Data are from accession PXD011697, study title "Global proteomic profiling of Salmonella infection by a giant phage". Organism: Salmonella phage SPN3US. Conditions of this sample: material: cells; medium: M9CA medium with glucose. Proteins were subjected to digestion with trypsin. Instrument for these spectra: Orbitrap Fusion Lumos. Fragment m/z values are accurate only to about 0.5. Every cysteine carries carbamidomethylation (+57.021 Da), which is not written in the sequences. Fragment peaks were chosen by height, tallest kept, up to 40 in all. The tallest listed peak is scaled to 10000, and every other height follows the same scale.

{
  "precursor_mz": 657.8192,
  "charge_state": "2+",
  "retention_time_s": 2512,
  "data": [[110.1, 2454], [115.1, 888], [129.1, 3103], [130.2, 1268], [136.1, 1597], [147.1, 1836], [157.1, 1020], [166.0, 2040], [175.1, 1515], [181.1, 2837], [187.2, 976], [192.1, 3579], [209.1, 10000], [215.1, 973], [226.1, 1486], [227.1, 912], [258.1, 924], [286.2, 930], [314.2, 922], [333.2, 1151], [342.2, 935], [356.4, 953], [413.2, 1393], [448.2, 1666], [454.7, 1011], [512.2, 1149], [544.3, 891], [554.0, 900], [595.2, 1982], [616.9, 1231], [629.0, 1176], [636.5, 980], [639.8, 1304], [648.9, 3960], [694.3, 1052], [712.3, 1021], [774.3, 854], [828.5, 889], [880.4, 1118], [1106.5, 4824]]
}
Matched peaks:
209.1  b2
1106.5  y10
648.9  precursor-H2O++
129.1  y1-H2O
181.1  a2
110.1  H immonium
595.2  y5
147.1  y1
448.2  y4
333.2  y3
880.4  y8
694.3  y6
258.1  y2-H2O
554.0  y10++
Proposed sequence: AHPESVVFN(+0.98)GEK
Match confidence: 0.98
Elemental formula: C58H87N15O20
Calculated monoisotopic mass: 1313.6252 Da
Mass error: -1.0 ppm
Protein: Uncharacterized protein (SPN3US_0030, G5DEC3)
Location: 296-307
Neutral mass: 1313.624 Da
Residues the ladder does not order: A1-H2, P3-E4, S5-V6, G10-E11